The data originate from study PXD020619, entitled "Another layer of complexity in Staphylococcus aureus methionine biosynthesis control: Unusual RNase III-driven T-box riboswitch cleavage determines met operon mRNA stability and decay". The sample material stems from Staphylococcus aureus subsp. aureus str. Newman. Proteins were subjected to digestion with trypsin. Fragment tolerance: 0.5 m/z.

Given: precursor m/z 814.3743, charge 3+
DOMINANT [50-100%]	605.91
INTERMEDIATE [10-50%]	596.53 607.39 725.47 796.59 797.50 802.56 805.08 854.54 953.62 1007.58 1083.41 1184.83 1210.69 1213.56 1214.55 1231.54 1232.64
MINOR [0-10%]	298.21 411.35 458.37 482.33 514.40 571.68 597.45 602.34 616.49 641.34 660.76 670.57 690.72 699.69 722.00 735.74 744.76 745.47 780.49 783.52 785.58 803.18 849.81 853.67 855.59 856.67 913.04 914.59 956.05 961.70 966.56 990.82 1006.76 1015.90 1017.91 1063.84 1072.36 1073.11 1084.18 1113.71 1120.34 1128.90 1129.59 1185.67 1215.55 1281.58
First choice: QFMGSHLEDDAPC(cam)VEENAIIR(+10), 0.99
Modified residues: carbamidomethylation on C13 and a heavy SILAC label on R21
Elemental formula: C96[13C]6H159N25[15N]4O36S2
Theoretical neutral mass: 2440.1027 Da
Matched intensity: 55%
Cleavages seen: 11 of 20
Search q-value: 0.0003
Species: Staphylococcus aureus
Order not fixed by the main ion series: Q1-F2, M3-D10, I20-R21
Assigned peaks: y2 = 298.21, y3 = 411.35, y4 = 482.33, y5 = 596.53, y10^2 = 605.91, b11-H2O^2 = 607.39, b11^2 = 616.49, y11^2 = 641.34, y6 = 725.47, b7-H2O = 783.52, y7 = 854.54, y7+i = 855.59, y8 = 953.62, b18^2 = 1015.90, y19^2 = 1083.41, y9 = 1113.71, y10 = 1210.69, b11-H2O = 1213.56, b11-NH3 = 1214.55, b11-NH3+i = 1215.55, b11 = 1231.54, b11+i = 1232.64